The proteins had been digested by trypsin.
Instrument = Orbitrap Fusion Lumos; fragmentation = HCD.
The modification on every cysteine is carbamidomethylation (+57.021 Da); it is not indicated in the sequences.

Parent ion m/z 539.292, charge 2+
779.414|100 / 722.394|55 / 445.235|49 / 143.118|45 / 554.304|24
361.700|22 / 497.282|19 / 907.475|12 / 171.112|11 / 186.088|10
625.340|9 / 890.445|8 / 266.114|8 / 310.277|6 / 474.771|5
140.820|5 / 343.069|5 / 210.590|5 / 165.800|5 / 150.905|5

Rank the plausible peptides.
GIQGPAGPAGPR - 99%

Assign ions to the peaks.
a2 143.12, b2 171.11, internal QG 186.09, y8²⁺ 361.70, y5 497.28, y6 554.30, y7 625.34, y8 722.39, y9 779.41, y10-NH3 890.45, y10 907.48